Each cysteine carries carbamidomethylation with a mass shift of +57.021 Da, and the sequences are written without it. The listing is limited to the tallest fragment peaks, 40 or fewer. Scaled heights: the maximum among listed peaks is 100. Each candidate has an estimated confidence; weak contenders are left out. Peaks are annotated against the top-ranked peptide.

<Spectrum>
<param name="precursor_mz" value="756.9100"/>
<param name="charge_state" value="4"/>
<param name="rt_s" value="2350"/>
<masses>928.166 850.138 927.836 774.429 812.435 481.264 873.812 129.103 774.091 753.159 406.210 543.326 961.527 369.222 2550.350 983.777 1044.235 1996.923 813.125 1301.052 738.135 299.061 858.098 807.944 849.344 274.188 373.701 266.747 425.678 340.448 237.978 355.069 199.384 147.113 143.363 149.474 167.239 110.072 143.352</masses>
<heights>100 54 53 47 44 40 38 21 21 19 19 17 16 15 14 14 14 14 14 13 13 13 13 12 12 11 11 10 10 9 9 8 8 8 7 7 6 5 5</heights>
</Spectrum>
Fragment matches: 543.326 = y13+++; 774.091 = y19+++; 812.435 = y20+++; 850.138 = y21+++; 873.812 = y22+++; 928.166 = y23+++; 406.210 = b4+; 110.072 = imm(H); 774.429 = y19+++ isotope
Putative peptide: GGKYAIN[Deamidated]PHLTEDQRFPQLRLSQKAR
Certainty: long shot
Alternatives: GGKYAINPHLTEDQRFPQ[Deamidated]LRLSQKAR (long shot); GGKYAINPHLTEDQRFPQLRLSQ[Deamidated]KAR (long shot); GGKYAINPHLTEDQ[Deamidated]RFPQLRLSQKAR (long shot)
Precursor neutral mass: 3023.611 Da

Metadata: Taxon: Homo sapiens. Protease used: trypsin. Precursor fragmentation: HCD.